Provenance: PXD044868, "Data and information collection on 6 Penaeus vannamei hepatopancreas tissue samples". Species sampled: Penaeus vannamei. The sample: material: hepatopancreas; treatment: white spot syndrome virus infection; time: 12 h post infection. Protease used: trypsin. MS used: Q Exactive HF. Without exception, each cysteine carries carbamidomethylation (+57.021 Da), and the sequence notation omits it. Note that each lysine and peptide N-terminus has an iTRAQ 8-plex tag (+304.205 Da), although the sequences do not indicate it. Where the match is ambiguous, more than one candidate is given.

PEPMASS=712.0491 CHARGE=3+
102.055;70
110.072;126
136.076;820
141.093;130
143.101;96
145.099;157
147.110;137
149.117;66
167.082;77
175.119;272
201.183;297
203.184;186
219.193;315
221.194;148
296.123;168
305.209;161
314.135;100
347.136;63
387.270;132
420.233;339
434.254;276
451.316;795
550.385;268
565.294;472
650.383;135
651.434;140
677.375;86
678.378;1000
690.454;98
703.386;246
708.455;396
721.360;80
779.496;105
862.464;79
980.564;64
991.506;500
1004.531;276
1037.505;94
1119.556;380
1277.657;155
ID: EMLPSEYGGSAGTVK (99%)
Modifications: only the fixed ones | Formula: C79[13C]14H152N22[15N]2O30S | Bonds covered: 11 of 14 | From protein: CRAL-TRIO domain-containing protein (C7M84_020130, A0A3R7LQY2) | Taxon: Penaeus vannamei
Peak labels: 678.378 (b(3)), 136.076 (Imm-Y), 451.316 (y(1)), 991.506 (b(6)), 565.294 (b(2)), 708.455 (y(4)), 434.254 (b(1)), 550.385 (y(2)), 296.123 (int PSE-H2O), 305.209 (tag ion), 651.434 (y(3)), 650.383 (a(3)), 779.496 (y(5)), 314.135 (int PSE), 862.464 (b(5)), 102.055 (Imm-E), 980.564 (y(8))